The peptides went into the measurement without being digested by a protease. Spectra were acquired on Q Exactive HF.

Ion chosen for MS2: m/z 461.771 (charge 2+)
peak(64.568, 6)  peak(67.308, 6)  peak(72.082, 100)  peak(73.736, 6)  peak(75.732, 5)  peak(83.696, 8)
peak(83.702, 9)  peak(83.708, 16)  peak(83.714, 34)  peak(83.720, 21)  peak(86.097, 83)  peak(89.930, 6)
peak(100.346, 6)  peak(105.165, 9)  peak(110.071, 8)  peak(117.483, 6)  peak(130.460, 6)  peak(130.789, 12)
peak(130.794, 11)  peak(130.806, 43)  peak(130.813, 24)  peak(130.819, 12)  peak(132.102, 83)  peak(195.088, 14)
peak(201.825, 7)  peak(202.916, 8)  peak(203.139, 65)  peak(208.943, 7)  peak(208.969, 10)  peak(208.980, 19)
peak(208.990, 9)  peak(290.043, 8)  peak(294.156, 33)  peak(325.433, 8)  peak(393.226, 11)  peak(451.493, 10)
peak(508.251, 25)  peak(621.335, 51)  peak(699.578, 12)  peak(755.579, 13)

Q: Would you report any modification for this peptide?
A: No, none to report.

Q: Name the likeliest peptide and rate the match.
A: GHVVDIVAL
Conf.: 0.99
Alternative assignments: none

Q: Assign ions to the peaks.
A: imm(V) at 72.082, imm(L/I) at 86.097, imm(H) at 110.071, y1+ at 132.102, b2+ at 195.088, y2+ at 203.139, b3+ at 294.156, b4+ at 393.226, b5+ at 508.251, b6+ at 621.335

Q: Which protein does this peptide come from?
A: U2 small nuclear ribonucleoprotein B'' (SNRPB2, P08579), residues 35 to 43.

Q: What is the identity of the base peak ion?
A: That's imm(V) at m/z 72.082, in other words the immonium ion of valine.